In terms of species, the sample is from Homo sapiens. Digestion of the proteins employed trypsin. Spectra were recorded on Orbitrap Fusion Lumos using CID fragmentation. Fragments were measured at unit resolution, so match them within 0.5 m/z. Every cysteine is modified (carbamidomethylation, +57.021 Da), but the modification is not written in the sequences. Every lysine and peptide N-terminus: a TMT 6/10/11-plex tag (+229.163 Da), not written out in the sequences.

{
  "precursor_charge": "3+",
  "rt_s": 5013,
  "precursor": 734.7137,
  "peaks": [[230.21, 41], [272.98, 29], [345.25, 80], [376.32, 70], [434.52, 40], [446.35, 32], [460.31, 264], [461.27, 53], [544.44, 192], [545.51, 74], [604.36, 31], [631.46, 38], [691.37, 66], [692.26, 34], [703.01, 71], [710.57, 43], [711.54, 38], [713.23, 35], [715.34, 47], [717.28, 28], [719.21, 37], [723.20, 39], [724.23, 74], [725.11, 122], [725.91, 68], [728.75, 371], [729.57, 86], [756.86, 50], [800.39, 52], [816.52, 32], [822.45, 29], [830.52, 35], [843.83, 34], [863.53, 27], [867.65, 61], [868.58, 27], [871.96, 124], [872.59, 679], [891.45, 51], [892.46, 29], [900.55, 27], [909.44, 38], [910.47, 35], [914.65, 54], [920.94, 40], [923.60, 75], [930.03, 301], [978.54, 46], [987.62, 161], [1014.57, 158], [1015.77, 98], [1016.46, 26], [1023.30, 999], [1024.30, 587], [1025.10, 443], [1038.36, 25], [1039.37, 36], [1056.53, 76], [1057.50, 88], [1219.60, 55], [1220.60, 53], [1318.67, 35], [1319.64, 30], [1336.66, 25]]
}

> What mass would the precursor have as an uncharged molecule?
Using (m/z − 1.00728) × 3, the mass is 2201.119 Da.

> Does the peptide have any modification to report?
No, there is none to report.

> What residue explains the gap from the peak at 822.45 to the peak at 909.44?
Taking the difference yields 86.99, in agreement with serine (S), residue mass 87.03.

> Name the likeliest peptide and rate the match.
* DDGSSMSFYVRPSPAK	very strong, 99%

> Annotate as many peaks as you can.
376.32: y1, 544.44: y3, 631.46: y4, 871.96: y14 2+, 345.25: b1, 460.31: b2, 604.36: b4, 691.37: b5, 822.45: b6, 909.44: b7, 1056.53: b8, 1219.60: b9, 1318.67: b10, 710.57: y5-H2O, 867.65: y6-NH3, 891.45: b7-H2O, 728.75: parent-H2O 3+, 461.27: b2 isotope, 545.51: y3 isotope, 692.26: b5 isotope, 868.58: y6-NH3 isotope, 892.46: b7-H2O isotope, 1319.64: b10 isotope

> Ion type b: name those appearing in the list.
b1, b2, b4, b5, b6, b7, b8, b9 and b10.

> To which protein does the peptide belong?
Telomeric repeat-binding factor 2-interacting protein 1 (TERF2IP, Q9NYB0), residues 24 to 39.

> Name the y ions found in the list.
y1, y3, y4 and y14.

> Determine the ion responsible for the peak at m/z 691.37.
Assignment for m/z 691.37: b5, i.e. the first 5 residues (DDGSS), charge 1+.